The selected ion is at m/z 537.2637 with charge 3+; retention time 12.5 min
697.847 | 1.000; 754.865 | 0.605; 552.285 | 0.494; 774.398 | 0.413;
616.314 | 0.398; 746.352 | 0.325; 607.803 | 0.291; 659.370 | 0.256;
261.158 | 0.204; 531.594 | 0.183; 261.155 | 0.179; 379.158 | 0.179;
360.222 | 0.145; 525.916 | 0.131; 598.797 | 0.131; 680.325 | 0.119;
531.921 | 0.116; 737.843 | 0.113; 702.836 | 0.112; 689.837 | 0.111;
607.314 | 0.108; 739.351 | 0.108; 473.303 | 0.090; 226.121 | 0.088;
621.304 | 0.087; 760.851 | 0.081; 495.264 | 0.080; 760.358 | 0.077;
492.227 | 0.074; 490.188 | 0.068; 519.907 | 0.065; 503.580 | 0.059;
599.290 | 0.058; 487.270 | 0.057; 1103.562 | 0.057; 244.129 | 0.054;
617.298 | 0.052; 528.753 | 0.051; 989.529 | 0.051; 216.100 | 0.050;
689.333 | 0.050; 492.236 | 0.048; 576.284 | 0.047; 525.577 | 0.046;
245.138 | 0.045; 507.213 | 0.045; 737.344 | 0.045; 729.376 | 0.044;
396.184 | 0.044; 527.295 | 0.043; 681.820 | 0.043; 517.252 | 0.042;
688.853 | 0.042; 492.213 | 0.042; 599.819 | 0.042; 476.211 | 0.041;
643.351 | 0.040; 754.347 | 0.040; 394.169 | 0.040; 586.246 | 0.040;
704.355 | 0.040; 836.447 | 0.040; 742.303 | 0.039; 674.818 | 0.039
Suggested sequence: TNYQNSKDGEIVNK 99%
Mods: none
Chemical formula: C67H108N20O26
Calculated mass: 1608.7744 Da
Precursor error: -3.2 ppm
Matched intensity: 66%
Cleavages seen: 10 of 13
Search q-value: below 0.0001
Neutral mass: 1608.769 Da
Residues whose order the peaks leave open: S6-K7, G9-E10, N13-K14
Assigned peaks: [(261.16, "y2"), (360.22, "y3"), (473.30, "y4"), (659.37, "y6"), (774.40, "y7"), (989.53, "y9"), (495.26, "y9++"), (1103.56, "y10"), (552.29, "y10++"), (616.31, "y11++"), (697.85, "y12++"), (754.87, "y13++"), (503.58, "y13+++"), (216.10, "b2"), (379.16, "b3"), (507.21, "b4"), (476.21, "b8++"), (244.13, "y2-NH3"), (607.31, "y11-H2O++"), (607.80, "y11-NH3++"), (689.33, "y12-NH3++"), (746.35, "y13-NH3++"), (490.19, "b4-NH3"), (531.59, "parent-NH3+++")]

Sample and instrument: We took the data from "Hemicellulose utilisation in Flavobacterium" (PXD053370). Sample species: Flavobacterium sp. F52. Sample details: strain: DSM2064 (UW101); material: whole cells; medium: minimal A medium with glucose. Digestion was done with trypsin. Data were collected on Orbitrap Fusion.